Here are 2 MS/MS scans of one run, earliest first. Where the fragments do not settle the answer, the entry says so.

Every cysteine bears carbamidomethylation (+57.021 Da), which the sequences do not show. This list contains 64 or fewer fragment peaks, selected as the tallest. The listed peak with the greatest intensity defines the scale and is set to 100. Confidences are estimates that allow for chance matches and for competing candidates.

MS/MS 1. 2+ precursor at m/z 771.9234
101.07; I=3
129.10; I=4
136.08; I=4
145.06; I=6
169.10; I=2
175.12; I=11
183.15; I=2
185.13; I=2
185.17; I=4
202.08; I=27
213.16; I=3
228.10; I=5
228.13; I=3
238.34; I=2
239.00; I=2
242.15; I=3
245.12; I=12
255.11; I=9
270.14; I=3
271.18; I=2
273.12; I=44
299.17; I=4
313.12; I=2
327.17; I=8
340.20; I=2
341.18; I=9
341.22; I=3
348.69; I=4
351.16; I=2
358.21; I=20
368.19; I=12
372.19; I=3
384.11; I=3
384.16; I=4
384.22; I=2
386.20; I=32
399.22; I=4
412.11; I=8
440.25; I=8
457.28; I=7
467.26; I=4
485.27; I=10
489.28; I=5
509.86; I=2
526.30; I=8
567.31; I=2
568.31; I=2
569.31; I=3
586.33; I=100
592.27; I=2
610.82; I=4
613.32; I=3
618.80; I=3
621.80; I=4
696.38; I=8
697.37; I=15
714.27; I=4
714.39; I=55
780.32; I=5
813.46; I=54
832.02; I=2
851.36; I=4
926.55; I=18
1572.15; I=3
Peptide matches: no peptide assigned

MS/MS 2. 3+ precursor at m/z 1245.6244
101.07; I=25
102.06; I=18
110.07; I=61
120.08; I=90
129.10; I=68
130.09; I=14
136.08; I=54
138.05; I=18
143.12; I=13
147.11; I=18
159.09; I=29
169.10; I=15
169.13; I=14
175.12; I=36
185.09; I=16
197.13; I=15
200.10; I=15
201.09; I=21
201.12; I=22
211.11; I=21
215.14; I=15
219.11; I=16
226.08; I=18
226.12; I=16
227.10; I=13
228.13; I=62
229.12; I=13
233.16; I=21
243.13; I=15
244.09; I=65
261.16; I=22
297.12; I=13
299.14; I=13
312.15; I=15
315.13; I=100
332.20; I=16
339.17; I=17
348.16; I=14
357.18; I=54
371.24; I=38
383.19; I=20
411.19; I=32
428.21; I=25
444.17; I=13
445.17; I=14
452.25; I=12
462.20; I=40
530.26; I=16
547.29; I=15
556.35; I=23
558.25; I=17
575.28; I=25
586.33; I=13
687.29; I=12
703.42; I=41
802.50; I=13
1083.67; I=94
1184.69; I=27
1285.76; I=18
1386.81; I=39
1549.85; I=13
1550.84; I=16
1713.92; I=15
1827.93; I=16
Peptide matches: no peptide assigned

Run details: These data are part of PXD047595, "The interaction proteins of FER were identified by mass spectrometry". The sample was obtained from Arabidopsis thaliana. Recorded for this sample: genotype: FER-GFP transgenic; treatment: FER-GFP pull-down. Digestion protease: trypsin. Spectra were acquired by HCD fragmentation; the instrument was Q Exactive Plus.